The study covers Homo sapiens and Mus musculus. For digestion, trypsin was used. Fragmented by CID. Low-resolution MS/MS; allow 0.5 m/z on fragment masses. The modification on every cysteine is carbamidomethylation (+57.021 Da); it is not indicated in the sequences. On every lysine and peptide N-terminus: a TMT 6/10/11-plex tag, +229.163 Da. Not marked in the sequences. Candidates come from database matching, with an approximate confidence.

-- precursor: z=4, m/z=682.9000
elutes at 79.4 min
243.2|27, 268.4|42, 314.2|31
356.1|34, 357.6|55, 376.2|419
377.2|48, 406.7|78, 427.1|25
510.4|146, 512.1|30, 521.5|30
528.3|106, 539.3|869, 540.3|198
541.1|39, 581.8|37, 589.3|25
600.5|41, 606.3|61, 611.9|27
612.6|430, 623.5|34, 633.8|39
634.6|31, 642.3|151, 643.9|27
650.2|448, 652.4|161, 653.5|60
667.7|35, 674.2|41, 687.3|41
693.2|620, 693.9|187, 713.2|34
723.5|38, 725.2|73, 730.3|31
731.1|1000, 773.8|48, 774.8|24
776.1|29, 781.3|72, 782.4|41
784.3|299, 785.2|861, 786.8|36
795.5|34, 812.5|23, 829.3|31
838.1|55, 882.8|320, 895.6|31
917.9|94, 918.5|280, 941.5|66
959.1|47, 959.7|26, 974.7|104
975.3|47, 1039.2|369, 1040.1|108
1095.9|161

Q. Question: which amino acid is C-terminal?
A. Lysine (K).

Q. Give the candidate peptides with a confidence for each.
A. GQNALVELQTQRPVALELYK
Est. probability: 0.99

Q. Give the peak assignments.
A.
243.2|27 none, 268.4|42 none, 314.2|31 none
356.1|34 none, 357.6|55 none, 376.2|419 y(1)
377.2|48 y(1) isotope, 406.7|78 none, 427.1|25 none
510.4|146 y(11)-H2O+++, 512.1|30 none, 521.5|30 none
528.3|106 b(8)++, 539.3|869 y(2), 540.3|198 y(2) isotope
541.1|39 none, 581.8|37 none, 589.3|25 none
600.5|41 none, 606.3|61 none, 611.9|27 none
612.6|430 none, 623.5|34 none, 633.8|39 none
634.6|31 none, 642.3|151 b(10)++, 643.9|27 none
650.2|448 none, 652.4|161 y(3), 653.5|60 y(3) isotope
667.7|35 none, 674.2|41 none, 687.3|41 none
693.2|620 none, 693.9|187 none, 713.2|34 none
723.5|38 y(10)++, 725.2|73 none, 730.3|31 none
731.1|1000 none, 773.8|48 y(11)++, 774.8|24 none
776.1|29 none, 781.3|72 none, 782.4|41 none
784.3|299 b(12)++, 785.2|861 none, 786.8|36 none
795.5|34 b(6)-NH3, 812.5|23 b(6), 829.3|31 none
838.1|55 y(12)++, 882.8|320 b(14)++, 895.6|31 none
917.9|94 none, 918.5|280 b(15)++, 941.5|66 b(7)
959.1|47 y(14)++, 959.7|26 none, 974.7|104 b(16)++
975.3|47 none, 1039.2|369 b(17)++, 1040.1|108 none
1095.9|161 b(18)++

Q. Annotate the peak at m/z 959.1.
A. At m/z 959.1 the ion is y(14)++, which denotes the last 14 residues (ELQTQRPVALELYK), charge 2+.